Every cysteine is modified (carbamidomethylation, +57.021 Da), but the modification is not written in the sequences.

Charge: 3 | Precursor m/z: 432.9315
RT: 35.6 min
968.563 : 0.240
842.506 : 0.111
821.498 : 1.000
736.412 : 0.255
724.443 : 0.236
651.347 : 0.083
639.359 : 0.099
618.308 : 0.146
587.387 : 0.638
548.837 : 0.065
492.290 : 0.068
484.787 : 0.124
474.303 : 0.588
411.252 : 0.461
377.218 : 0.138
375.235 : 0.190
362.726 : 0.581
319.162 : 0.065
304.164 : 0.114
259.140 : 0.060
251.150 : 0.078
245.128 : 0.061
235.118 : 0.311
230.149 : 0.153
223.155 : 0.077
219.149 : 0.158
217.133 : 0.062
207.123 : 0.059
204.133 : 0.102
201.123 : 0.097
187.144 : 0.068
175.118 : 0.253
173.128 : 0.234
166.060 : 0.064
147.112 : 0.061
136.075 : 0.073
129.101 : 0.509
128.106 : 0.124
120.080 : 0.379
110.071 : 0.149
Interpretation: VTKFPHIVVTR
Probability correct: 99%
Modified residues: none | Theoretical neutral mass: 1295.7714 Da | Explained intensity: 75% | Backbone bonds with an ion: 8 of 10 | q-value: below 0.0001 | Order not fixed by the main ion series: V1-T2, V9-T10
Labelled peaks:
968.563 : 0.240 (y8)
842.506 : 0.111 (unassigned)
821.498 : 1.000 (y7)
736.412 : 0.255 (unassigned)
724.443 : 0.236 (y6)
651.347 : 0.083 (unassigned)
639.359 : 0.099 (unassigned)
618.308 : 0.146 (unassigned)
587.387 : 0.638 (y5)
548.837 : 0.065 (y9++)
492.290 : 0.068 (unassigned)
484.787 : 0.124 (y8++)
474.303 : 0.588 (y4)
411.252 : 0.461 (y7++)
377.218 : 0.138 (internal-TKF)
375.235 : 0.190 (y3)
362.726 : 0.581 (y6++)
319.162 : 0.065 (unassigned)
304.164 : 0.114 (unassigned)
259.140 : 0.060 (y2-NH3)
251.150 : 0.078 (internal-HI)
245.128 : 0.061 (internal-FP)
235.118 : 0.311 (internal-PH)
230.149 : 0.153 (internal-TK)
223.155 : 0.077 (internal-HI-CO)
219.149 : 0.158 (unassigned)
217.133 : 0.062 (internal-FP-CO)
207.123 : 0.059 (internal-PH-CO)
204.133 : 0.102 (unassigned)
201.123 : 0.097 (b2)
187.144 : 0.068 (unassigned)
175.118 : 0.253 (y1)
173.128 : 0.234 (a2)
166.060 : 0.064 (unassigned)
147.112 : 0.061 (unassigned)
136.075 : 0.073 (unassigned)
129.101 : 0.509 (unassigned)
128.106 : 0.124 (unassigned)
120.080 : 0.379 (immonium F)
110.071 : 0.149 (immonium H)

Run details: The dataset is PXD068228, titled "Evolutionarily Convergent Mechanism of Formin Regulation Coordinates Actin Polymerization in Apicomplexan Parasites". Sample origin: Toxoplasma gondii ME49. Experimental condition: strain: ME49; extract: in-gel tryptic digest. Enzyme: trypsin. MS instrument: Orbitrap Eclipse.